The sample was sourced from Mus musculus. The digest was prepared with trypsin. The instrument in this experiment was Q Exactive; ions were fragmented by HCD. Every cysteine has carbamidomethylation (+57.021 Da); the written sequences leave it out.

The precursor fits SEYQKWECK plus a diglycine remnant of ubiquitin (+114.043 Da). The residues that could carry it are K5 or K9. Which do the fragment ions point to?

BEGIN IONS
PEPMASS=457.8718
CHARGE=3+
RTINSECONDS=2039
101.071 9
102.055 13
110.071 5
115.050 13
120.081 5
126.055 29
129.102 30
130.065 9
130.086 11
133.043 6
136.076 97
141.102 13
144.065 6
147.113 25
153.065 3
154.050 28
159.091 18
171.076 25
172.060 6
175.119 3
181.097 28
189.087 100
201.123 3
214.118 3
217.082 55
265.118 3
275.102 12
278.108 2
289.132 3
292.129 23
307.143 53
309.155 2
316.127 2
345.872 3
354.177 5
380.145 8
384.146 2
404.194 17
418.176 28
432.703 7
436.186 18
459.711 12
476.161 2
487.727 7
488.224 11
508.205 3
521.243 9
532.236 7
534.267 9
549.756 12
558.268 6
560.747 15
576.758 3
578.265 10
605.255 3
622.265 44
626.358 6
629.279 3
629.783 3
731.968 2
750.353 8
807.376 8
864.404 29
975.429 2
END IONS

The modification is assigned to K5: SEYQK[GG]WECK. The modification must be on K5, not on K9, to fit y1 at 147.113, y2 at 307.143 and y4 at 622.265.

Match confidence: 99%
Annotation:
101.071,immonium Q
102.055,immonium E
129.102,y1-H2O
130.086,y1-NH3
133.043,immonium C(cam)
136.076,immonium Y
147.113,y1
159.091,immonium W
189.087,a2
217.082,b2
289.132,y2-H2O
292.129,int. YQ
307.143,y2
316.127,int. WE
380.145,b3
418.176,y3-H2O
432.703,y5^2+
436.186,y3
459.711,b6-H2O^2+
476.161,int. WEC
487.727,y6-H2O^2+
488.224,y6-NH3^2+
508.205,b4
534.267,int. YQK[GG]
558.268,int. K[GG]WE
578.265,y7^2+
622.265,y4
864.404,y5
975.429,y6-NH3